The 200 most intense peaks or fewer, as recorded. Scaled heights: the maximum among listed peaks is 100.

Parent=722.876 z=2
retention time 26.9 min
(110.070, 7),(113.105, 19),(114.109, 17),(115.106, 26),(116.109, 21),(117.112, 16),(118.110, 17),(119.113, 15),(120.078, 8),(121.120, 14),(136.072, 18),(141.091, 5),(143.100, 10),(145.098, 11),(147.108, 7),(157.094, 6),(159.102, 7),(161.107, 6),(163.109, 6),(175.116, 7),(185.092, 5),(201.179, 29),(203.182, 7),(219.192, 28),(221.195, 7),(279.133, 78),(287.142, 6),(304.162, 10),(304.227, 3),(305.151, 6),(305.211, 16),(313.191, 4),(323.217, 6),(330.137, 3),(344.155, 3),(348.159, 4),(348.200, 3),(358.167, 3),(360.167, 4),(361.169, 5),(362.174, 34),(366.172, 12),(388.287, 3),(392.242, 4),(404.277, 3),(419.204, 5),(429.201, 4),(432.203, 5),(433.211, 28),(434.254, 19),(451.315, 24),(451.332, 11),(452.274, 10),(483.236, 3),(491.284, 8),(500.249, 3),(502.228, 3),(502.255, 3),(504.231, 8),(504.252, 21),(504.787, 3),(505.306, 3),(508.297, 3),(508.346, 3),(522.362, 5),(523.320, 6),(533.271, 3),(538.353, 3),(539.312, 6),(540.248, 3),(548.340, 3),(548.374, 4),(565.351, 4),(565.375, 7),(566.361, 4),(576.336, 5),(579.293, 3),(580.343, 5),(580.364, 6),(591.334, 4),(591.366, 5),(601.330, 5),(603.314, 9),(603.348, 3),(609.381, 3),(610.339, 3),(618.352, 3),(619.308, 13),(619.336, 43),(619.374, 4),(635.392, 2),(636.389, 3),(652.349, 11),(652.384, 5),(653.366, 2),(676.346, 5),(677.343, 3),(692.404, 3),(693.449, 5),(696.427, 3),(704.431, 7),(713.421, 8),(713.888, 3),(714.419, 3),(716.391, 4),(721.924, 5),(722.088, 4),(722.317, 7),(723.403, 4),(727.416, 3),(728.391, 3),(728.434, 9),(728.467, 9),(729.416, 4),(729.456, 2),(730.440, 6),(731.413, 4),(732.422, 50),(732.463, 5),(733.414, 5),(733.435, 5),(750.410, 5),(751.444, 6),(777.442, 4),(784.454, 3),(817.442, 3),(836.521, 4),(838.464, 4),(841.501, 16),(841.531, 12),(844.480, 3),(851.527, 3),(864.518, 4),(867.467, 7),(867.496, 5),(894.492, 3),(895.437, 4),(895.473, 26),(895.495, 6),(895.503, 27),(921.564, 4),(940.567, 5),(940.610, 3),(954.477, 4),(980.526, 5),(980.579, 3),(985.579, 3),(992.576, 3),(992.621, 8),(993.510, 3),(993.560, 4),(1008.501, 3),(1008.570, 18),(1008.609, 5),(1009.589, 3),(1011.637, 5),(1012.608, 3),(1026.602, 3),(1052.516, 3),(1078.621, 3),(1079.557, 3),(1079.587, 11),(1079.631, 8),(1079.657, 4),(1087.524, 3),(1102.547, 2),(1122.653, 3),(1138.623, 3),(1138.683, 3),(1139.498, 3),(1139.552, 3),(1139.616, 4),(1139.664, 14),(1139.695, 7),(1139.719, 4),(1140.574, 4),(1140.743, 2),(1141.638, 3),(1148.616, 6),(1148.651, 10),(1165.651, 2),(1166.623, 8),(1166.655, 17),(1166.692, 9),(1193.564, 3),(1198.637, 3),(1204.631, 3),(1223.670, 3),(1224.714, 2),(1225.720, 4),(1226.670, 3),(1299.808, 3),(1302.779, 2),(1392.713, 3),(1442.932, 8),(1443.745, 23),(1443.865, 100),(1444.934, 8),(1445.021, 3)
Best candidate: [+304.2054]-EGQIYLASPY (near certain)
PTMs: an iTRAQ 8-plex tag on the N-terminus
Formula: C60[13C]7H101N14[15N]O20
Theoretical neutral mass: 1443.7553 Da
Explained intensity: 29%
Bond coverage: 8 of 9
Cleavage: one end was not made by the enzyme
Identified fragments: reporter (113.105), reporter (114.109), reporter (115.106), reporter (116.109), reporter (117.112), reporter (118.110), reporter (119.113), reporter (121.120), y2 (279.133), whole tag (305.211), y3-H2O (348.159), y3 (366.172), b1 (434.254), b2 (491.284), a3 (591.334), b3-H2O (601.330), b3 (619.336), precursor-H2O²⁺ (713.888), b4 (732.422), b5 (895.473), y8 (954.477), y9-H2O (993.510), b6 (1008.570), b7 (1079.587), b8-H2O (1148.616), b8 (1166.623)

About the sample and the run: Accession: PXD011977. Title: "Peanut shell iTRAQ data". Sample source (organism): Arachis hypogaea. The peptides result from digestion with trypsin. Source instrument: TripleTOF 5600.